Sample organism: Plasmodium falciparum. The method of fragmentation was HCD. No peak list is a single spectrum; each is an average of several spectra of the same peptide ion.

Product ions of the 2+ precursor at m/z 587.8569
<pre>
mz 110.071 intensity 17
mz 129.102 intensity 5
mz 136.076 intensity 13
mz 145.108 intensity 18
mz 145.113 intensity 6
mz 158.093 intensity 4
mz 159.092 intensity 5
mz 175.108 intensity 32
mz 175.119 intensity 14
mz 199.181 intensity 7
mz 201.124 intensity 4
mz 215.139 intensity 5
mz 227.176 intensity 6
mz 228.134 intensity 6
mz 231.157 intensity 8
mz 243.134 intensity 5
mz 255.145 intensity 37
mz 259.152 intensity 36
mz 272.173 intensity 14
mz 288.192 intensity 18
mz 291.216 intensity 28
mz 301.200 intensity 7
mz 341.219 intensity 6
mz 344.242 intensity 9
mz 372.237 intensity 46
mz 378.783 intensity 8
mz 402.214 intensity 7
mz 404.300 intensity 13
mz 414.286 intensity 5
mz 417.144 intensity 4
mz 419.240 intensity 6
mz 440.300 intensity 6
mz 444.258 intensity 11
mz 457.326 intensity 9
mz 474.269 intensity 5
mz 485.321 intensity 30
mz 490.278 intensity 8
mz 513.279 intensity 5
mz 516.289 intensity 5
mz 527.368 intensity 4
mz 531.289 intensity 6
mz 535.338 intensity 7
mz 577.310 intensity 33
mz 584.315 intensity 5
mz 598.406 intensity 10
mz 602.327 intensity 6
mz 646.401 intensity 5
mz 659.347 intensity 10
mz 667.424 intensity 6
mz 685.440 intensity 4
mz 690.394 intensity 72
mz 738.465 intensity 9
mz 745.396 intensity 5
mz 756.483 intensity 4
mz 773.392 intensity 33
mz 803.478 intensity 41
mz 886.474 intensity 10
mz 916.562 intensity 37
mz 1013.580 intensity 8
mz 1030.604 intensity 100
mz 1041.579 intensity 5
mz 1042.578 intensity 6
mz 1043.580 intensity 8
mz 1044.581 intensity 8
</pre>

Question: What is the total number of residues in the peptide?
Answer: The peptide has 9 residues.

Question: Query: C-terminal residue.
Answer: It is arginine (R).

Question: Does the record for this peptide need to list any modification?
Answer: Yes. To report: an iTRAQ 4-plex tag on the N-terminus.

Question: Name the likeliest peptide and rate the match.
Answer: [+144.1021]-NLILSAFPR
Estimated confidence: 99%

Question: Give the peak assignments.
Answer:
  145.108 whole tag
  158.093 y1-NH3
  175.119 y1
  199.181 int LI-CO
  201.124 int LS
  227.176 int LI
  231.157 a1
  255.145 y2-NH3
  259.152 b1
  272.173 y2
  344.242 a2
  372.237 b2
  402.214 y3-NH3
  419.240 y3
  457.326 a3
  485.321 b3
  490.278 y4
  577.310 y5
  598.406 b4
  667.424 b5-H2O
  685.440 b5
  690.394 y6
  738.465 b6-H2O
  803.478 y7
  916.562 y8

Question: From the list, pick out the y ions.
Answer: y1, y2, y3, y4, y5, y6, y7 and y8.

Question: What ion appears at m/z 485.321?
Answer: The peak at m/z 485.321 is the ion b3, which here means the first 3 residues (NLI), charge 1+.